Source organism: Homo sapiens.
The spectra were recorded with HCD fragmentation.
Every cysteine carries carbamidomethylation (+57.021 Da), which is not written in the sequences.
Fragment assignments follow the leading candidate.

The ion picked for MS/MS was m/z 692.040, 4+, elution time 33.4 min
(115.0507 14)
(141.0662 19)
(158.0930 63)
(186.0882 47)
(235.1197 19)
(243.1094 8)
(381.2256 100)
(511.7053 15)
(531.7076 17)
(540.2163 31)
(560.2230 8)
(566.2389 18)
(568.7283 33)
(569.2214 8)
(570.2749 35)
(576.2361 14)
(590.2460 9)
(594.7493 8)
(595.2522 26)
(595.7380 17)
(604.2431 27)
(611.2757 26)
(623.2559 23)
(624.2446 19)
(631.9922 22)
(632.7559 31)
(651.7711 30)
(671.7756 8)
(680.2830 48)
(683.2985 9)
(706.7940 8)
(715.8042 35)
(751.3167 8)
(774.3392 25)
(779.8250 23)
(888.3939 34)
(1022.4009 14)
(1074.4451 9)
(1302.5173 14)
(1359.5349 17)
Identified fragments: internal GG (115.0507), a(2) (158.0930), b(2) (186.0882), internal PH (235.1197), b(3) (243.1094), y(3) (381.2256), b(13)++ (511.7053), b(14)-NH3++ (531.7076), b(14)++ (540.2163), b(15)-NH3++ (560.2230), y(10)++ (566.2389), b(15)++ (568.7283), y(11)++ (594.7493), b(16)-NH3++ (595.7380), b(16)++ (604.2431), y(5) (611.2757), b(6) (623.2559), b(17)-NH3++ (624.2446), b(17)++ (632.7559), y(13)++ (651.7711), y(14)-NH3++ (671.7756), b(7) (680.2830), y(15)-H2O++ (706.7940), y(15)++ (715.8042), y(16)++ (751.3167), y(6) (774.3392), y(17)++ (779.8250), y(7) (888.3939), b(13) (1022.4009), y(9) (1074.4451), y(13) (1302.5173), y(14) (1359.5349)
Sequences that fit:
- NAGDQHGGGGGGGGGAGAAGGGGGGENYDDPHK 0.99
Modifications: none
Molecular formula: C108H157N41O46
Theoretical neutral mass: 2764.1206 Da
Explained intensity: 85%
Bonds covered: 19 of 32
Measured neutral mass: 2764.131 Da
Stretches of unproven order: N1-A2, D4-H6, G25-E26, P31-K33